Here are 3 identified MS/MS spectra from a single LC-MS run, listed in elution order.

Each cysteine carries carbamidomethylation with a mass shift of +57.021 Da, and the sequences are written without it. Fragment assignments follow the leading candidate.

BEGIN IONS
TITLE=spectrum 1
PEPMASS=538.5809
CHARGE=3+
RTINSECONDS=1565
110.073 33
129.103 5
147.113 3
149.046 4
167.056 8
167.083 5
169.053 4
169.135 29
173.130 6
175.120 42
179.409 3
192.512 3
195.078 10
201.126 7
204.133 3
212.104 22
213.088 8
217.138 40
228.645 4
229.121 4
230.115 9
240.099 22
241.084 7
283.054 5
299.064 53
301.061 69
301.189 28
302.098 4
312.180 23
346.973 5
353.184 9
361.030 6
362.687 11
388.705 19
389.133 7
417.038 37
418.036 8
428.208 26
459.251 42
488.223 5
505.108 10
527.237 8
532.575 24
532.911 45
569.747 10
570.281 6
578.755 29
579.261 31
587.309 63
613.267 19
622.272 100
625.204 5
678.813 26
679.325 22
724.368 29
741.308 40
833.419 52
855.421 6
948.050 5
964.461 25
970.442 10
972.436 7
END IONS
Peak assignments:
ion	m/z
y1	175.120
y2	312.180
y3	459.251
y4	587.309
y5	724.368
y5²⁺	362.687
y6²⁺	428.208
y7	970.442
y9²⁺	578.755
y10²⁺	622.272
y11²⁺	678.813
y4-NH3	570.281
y9-H2O²⁺	569.747
y10-H2O²⁺	613.267
b2-H2O	240.099
b2-NH3	241.084
b3-H2O	353.184
b7-H2O	741.308
a2	230.115
parent-H2O³⁺	532.575
internal LS-CO	173.130
internal LS	201.126
internal GED	302.098
internal SGED	389.133
imm H	110.073
parent-H2O³⁺ M+1	532.911
y9²⁺ M+1	579.261
Rank 1: QELSGEDMHQFHR, probability 0.99
Formula: C67H100N22O23S
Theoretical neutral mass: 1612.7052 Da
Residues the ladder does not order: Q1-E2, G5-E6

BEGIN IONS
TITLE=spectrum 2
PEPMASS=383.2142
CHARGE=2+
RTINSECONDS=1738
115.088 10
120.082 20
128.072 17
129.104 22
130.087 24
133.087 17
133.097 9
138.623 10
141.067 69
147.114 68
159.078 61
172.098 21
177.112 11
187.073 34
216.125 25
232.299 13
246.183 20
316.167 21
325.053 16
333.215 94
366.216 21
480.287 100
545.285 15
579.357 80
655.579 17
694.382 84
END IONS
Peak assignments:
ion	m/z
y1	147.114
y2	246.183
y3	333.215
y4	480.287
y5	579.357
y6	694.382
b2	187.073
y1-H2O	129.104
y1-NH3	130.087
a2	159.078
imm F	120.082
Rank 1: ADVFSVK, probability 0.99
Formula: C35H56N8O11
Theoretical neutral mass: 764.4069 Da
Residues the ladder does not order: none

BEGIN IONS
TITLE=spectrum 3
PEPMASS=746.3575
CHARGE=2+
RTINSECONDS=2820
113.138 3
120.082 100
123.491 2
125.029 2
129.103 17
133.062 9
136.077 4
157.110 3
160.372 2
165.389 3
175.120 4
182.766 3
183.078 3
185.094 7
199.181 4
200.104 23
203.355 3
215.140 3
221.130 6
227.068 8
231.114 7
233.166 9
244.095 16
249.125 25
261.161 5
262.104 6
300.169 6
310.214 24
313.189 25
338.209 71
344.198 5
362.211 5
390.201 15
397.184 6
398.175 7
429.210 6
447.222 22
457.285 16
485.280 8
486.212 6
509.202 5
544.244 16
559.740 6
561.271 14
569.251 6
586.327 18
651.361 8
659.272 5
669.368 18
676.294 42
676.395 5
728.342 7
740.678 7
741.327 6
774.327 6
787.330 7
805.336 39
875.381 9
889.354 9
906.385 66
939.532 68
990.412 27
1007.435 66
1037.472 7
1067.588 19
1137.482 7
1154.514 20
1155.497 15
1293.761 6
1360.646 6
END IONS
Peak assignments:
ion	m/z
y1	133.062
y2	262.104
y3	390.201
y4	447.222
y5	561.271
y6	676.294
y7	805.336
y8	906.385
y9	1007.435
y10	1154.514
b3	338.209
b4	485.280
b5	586.327
y2-H2O	244.095
y4-H2O	429.210
y5-NH3	544.244
y6-NH3	659.272
y7-H2O	787.330
y8-NH3	889.354
y9-NH3	990.412
y10-NH3	1137.482
b6-H2O	669.368
a3	310.214
a4	457.285
internal FT-CO	221.130
internal FT-H2O	231.114
internal IF-CO	233.166
internal FT	249.125
internal IF	261.161
internal NGK	300.169
internal IFT-H2O	344.198
internal IFT	362.211
imm F	120.082
Rank 1: (pyro)-QLIFTTEDNGKEN, probability 0.99
Formula: C64H98N16O25
Theoretical neutral mass: 1490.6889 Da
Residues the ladder does not order: Q1-I3

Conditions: Species: Homo sapiens. Fragmentation was carried out by HCD.